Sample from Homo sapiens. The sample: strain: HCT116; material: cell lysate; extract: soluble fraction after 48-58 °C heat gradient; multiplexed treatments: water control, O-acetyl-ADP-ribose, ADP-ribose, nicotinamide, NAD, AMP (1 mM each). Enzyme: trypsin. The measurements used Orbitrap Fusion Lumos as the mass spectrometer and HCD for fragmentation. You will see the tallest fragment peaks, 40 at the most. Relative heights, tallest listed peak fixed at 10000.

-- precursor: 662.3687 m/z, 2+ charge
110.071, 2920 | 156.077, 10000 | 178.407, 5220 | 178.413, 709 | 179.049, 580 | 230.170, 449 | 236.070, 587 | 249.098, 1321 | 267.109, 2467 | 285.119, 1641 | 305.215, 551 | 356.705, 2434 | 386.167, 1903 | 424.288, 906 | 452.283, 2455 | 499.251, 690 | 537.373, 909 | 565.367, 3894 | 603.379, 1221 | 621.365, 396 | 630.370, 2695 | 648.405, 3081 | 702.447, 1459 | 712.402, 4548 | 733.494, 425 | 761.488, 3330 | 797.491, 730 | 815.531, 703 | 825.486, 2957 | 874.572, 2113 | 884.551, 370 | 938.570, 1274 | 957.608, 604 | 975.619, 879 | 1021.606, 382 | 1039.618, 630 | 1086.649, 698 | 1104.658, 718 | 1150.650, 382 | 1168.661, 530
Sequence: (tmtpro)-FIM(ox)ILTEH (prob. 0.99)
Chemical formula: C55[13C]7H99N11[15N]2O16S
Precursor mass error: -0.0 ppm
Explained intensity: 75%
Protein: Nuclear cap-binding protein subunit 1 (NCBP1, Q09161)
Species: Homo sapiens
Specificity: one end was not made by the enzyme
Peak assignments: {"y1+ +H": 156.077, "y2+ +E": 285.119, "y3+ +T": 386.167, "y4+ +L": 499.251, "b1+ +(tmtpro)-F": 452.283, "b2+ +I": 565.367, "b3+ +M(ox)": 712.402, "b4+ +I": 825.486, "b5+ +L": 938.570, "b6+ +T": 1039.618, "b7+ +E": 1168.661, "y2-H2O+": 267.109, "b3-CH4SO+": 648.405, "b4-CH4SO+": 761.488, "b5-CH4SO+": 874.572, "b6-CH4SO+": 975.619, "b6-H2O+": 1021.606, "b7-CH4SO+": 1104.658, "b7-H2O+": 1150.650, "a1+": 424.288, "a2+": 537.373, "a4+": 797.491, "p-CH4SO++": 630.370, "H immonium": 110.071, "intact tag": 305.215}